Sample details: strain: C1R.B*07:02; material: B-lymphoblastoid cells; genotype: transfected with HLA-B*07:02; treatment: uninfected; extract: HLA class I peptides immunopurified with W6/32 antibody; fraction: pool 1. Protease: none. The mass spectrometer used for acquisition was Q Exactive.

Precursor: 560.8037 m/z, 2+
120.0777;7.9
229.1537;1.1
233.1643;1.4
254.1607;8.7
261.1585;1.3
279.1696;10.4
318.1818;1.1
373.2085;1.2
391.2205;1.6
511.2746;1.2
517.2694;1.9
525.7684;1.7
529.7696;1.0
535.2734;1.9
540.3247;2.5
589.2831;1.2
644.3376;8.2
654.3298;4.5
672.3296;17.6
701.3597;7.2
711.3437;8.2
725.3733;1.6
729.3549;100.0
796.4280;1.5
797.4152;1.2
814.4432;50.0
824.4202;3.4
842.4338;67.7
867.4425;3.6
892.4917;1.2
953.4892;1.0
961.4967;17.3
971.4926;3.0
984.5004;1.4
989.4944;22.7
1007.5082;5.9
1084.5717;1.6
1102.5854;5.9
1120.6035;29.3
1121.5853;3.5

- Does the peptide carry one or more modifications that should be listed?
  No, none to report.

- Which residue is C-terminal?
  L/I = leucine or isoleucine.

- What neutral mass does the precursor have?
  Using (m/z − 1.00728) × 2, the mass is 1119.593 Da.

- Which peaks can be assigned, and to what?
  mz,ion
279.17,y(2) +FL
867.44,y(8)
254.16,b(2) +RP
391.22,b(3) +H
535.27,b(5) +GS
672.33,b(6) +H
729.35,b(7) +G
842.43,b(8) +L
989.49,b(9) +F
261.16,y(2)-H2O
373.21,b(3)-H2O
517.27,b(5)-H2O
654.33,b(6)-H2O
711.34,b(7)-H2O
824.42,b(8)-H2O
971.49,b(9)-H2O
644.34,a(6)
701.36,a(7)
814.44,a(8)
1120.60,precursor
318.18,int(GLF)

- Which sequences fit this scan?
  1. RPHGSHGLFL	high, 99%

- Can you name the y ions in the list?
  y2 and y8.

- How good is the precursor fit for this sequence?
  A theoretical m/z of 560.8042 puts the error at -0.8 ppm.